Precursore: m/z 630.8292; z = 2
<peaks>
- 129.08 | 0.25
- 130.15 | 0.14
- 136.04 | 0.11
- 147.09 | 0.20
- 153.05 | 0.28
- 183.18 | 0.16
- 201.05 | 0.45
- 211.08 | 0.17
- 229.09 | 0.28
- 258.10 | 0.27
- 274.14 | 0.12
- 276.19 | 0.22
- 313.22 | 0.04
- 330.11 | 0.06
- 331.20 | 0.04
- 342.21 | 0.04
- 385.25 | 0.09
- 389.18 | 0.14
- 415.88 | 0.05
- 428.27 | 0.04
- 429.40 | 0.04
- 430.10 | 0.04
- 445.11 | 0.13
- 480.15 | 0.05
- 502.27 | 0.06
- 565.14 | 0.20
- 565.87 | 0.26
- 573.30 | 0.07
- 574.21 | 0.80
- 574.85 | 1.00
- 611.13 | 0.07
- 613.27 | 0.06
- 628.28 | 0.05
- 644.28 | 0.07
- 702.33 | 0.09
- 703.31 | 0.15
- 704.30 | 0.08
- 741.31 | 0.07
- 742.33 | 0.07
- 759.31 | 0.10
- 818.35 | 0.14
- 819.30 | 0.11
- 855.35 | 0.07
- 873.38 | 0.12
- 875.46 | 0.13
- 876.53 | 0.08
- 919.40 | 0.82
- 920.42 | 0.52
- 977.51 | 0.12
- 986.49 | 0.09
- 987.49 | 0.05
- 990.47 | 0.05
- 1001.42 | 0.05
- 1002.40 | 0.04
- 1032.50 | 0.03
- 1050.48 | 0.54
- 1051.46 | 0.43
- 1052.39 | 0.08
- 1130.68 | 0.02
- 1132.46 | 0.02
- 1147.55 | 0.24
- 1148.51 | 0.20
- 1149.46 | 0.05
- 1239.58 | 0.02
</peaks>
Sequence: IPMTDNSLIEK
Certainty: 0.99
Formula: C54H93N13O19S
Monoisotopic mass: 1259.6431 Da
Matched intensity: 54%
Bonds covered: 9 of 10
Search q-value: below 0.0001
Neutral mass: 1259.644 Da
Marked peaks: y1-H2O = 129.08, y1 = 147.09, a2 = 183.18, b2 = 211.08, y2-H2O = 258.10, y2 = 276.19, b3 = 342.21, y3 = 389.18, y4 = 502.27, y10²⁺ = 574.21, a6 = 644.28, y6 = 703.31, y6 M+1 = 704.30, b7-H2O = 741.31, b7 = 759.31, y7 = 818.35, b8-NH3 = 855.35, y8 = 919.40, y8 M+1 = 920.42, y9-H2O = 1032.50, y9 = 1050.48, y9 M+1 = 1051.46, y10 = 1147.55, y10 M+1 = 1148.51

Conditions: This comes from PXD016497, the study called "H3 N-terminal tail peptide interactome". The biological source of the sample is Xenopus laevis. Recorded for this sample: material: egg extract; extract: biotinylated H3.3 N-terminal tail peptide pull-down, streptavidin beads. Enzyme: trypsin. Acquisition: HCD on Orbitrap Fusion. Fragments were measured at unit resolution, so match them within 0.5 m/z.